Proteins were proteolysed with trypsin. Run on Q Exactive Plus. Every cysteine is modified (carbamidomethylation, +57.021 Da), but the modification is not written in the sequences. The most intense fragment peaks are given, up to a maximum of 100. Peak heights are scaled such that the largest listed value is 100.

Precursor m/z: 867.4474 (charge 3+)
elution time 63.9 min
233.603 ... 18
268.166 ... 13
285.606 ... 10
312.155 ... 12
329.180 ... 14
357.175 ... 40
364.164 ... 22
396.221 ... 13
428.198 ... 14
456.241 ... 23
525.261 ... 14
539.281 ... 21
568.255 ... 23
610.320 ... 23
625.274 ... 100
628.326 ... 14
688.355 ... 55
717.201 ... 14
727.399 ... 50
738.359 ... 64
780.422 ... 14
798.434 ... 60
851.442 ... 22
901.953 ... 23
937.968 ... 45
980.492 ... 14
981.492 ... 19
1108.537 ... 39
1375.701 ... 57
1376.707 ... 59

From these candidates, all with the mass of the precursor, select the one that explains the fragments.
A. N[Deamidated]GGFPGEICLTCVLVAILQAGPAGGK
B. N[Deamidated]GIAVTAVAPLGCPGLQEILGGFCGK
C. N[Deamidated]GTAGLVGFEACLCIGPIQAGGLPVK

The peptide is N[Deamidated]GIAVTAVAPLGCPGLQEILGGFCGK (B). The counts of b and y ions that match are 2 for A, 15 for B and 0 for C.

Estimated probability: 95%
Identified fragments: internal-VAP (268.166); a4 (329.180); b4 (357.175); y3 (364.164); internal-PGLQ (396.221); internal-PLGC (428.198); b5 (456.241); b6-H2O (539.281); y5 (568.255); b7-H2O (610.320); y6 (625.274); b7 (628.326); y13^2+ (688.355); b8 (727.399); y7 (738.359); b9-H2O (780.422); b9 (798.434); y8 (851.442); y17^2+ (901.953); y9 (980.492); y10 (1108.537); y13 (1375.701); y13 13C (1376.707)